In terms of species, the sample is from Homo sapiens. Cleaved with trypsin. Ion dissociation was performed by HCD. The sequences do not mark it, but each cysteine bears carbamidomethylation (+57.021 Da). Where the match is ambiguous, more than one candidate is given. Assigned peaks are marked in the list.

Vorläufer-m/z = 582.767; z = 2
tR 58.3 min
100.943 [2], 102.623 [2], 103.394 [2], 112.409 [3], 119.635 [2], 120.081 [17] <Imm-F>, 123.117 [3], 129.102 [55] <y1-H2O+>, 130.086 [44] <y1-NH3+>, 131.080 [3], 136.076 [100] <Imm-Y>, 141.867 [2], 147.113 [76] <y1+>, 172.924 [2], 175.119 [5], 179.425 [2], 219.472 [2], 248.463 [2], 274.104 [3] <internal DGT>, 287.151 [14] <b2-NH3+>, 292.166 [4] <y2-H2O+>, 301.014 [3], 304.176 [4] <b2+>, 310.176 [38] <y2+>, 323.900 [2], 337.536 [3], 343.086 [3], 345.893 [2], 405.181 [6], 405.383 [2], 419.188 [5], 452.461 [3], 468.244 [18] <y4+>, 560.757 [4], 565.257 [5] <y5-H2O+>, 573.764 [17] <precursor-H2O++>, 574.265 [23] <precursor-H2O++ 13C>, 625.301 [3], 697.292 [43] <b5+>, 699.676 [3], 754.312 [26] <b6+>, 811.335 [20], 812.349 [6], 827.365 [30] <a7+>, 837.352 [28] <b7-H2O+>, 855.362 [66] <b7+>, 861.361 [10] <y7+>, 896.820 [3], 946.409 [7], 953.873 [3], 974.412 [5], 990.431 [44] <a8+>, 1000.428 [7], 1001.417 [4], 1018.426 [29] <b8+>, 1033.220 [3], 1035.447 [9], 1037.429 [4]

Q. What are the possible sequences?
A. {"FRYDDGTYK": 0.98}

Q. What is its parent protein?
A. Phosphatidylinositol 3,4,5-trisphosphate-dependent Rac exchanger 1 protein (PREX1, Q8TCU6), residues 494 to 502.

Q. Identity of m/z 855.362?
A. The peak at m/z 855.362 is b7+: the first 7 residues (FRYDDGT), charge 1+.

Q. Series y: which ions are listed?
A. y1, y2, y4 and y7.

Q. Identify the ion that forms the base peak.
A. The peak at m/z 136.076 is assigned to Imm-Y, which represents the immonium ion of tyrosine.